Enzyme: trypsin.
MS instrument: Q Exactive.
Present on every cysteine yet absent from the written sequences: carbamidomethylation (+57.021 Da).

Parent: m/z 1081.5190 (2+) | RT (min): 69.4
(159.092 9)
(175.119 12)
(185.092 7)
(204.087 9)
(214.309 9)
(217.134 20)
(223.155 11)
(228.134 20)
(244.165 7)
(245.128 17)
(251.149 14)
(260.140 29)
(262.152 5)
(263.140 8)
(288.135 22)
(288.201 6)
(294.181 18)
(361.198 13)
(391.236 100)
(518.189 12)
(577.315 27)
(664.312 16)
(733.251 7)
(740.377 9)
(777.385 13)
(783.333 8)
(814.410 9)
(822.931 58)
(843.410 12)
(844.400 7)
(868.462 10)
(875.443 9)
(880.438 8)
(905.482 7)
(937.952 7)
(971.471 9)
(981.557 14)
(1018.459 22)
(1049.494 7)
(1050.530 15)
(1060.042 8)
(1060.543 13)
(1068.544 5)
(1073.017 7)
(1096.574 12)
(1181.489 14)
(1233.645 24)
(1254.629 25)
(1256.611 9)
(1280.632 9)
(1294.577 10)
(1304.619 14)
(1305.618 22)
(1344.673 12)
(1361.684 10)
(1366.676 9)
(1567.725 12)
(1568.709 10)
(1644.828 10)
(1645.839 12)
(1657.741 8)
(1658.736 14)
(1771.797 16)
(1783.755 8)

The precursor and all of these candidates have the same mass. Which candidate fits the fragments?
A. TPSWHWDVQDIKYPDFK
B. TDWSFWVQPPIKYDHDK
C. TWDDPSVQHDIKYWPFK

(C)
Matched b and y ions by option: 2 for A, 1 for B and 18 for C.

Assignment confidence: very strong
Peaks accounted for:
294.181 y2
391.236 y3
577.315 y4
740.377 y5
868.462 y6
981.557 y7
1096.574 y8
1233.645 y9
1361.684 y10
1644.828 y13
822.931 y13^2
880.438 y14^2
937.952 y15^2
288.135 b2
518.189 b4
1181.489 b10
1294.577 b11
1771.797 b14
1344.673 y10-NH3
814.410 y13-NH3^2
783.333 b7-H2O
1567.725 b13-H2O
1568.709 b13-NH3
260.140 a2
1073.017 prec-NH3^2
185.092 int. PS
217.134 int. PF-CO
228.134 int. VQ
245.128 int. PF
159.092 imm. W
1645.839 y13+i